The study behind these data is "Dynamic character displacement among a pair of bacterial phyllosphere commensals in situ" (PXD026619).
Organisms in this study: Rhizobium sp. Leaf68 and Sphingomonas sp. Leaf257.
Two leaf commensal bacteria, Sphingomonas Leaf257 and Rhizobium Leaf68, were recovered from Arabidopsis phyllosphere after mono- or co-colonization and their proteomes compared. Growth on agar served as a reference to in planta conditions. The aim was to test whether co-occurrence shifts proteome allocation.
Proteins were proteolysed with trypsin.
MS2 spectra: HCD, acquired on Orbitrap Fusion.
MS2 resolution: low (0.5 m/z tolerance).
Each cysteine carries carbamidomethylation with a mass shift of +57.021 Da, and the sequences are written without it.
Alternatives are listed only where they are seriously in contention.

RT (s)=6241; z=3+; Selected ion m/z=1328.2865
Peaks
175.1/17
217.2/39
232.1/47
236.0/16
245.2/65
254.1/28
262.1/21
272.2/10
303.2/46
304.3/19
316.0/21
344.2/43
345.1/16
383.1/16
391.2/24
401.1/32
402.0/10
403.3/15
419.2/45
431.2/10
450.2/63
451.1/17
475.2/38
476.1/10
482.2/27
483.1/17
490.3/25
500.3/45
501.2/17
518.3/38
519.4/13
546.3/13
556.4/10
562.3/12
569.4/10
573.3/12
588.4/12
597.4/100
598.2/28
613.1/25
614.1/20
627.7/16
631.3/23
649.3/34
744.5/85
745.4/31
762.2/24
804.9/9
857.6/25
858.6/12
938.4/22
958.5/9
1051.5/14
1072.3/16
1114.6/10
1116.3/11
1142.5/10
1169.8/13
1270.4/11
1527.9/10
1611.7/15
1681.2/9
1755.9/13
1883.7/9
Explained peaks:
232.1: y2
303.2: y3
450.2: y4
597.4: y5
744.5: y6
857.6: y7
958.5: y8
1072.3: y9
1169.8: y10
1527.9: y13
1755.9: y15
1883.7: y16
1142.5: y20^2
1270.4: y34^3
272.2: b3
419.2: b4
518.3: b5
649.3: b6
762.2: b7
1114.6: b21^2
254.1: b3-18
401.1: b4-18
500.3: b5-18
631.3: b6-18
391.2: a4
490.3: a5
175.1: y1 or b2
402.0: b4-18 iso1
451.1: y4 iso1
501.2: b5-18 iso1
519.4: b5 iso1
598.2: y5 iso1
745.4: y6 iso1
858.6: y7 iso1
Peptide call: SSPFVMIGLNDGQHSEPMTAQIDDDQPNTLFFFAGR
Estimated probability: 99%
Could also be: none found
Molecular formula: C175H260N46O57S2
Monoisotopic mass: 3981.8302 Da
Matched intensity: 62%
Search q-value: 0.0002
Order not shown by the fragments: G8-E16, P17-A20, I22-D23, D24-Q26, G35-R36